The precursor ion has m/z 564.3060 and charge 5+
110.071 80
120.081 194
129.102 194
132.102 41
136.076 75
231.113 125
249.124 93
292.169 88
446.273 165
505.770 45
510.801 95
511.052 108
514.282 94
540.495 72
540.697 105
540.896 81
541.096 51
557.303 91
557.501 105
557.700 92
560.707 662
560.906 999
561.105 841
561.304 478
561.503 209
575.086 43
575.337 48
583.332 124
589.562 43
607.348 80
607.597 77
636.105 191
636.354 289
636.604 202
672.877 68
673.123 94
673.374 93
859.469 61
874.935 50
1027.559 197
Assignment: EFDEKELRREISYAIKNIHGIRT (prob. 60%)
Observed mass: 2816.494 Da
Peak annotations: immonium H (110.071), immonium F (120.081), immonium Y (136.076), a2 (249.124), y5²⁺ (292.169), y4 (446.273), parent-H2O⁵⁺ (560.707), parent-NH3⁵⁺ (560.906), parent-NH3⁵⁺ 13C (561.105), parent-NH3⁵⁺ 13C2 (561.304), parent-NH3⁵⁺ 13C3 (561.503), y5 (583.332), b14-H2O²⁺ (874.935)

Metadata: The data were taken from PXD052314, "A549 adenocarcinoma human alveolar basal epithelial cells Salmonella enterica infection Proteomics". Species in the dataset: Escherichia coli and Homo sapiens. The sample: strain: A549; material: cells. No protease step here; the peptides were measured undigested. The instrument in this experiment was Orbitrap Exploris 480; ions were fragmented by HCD.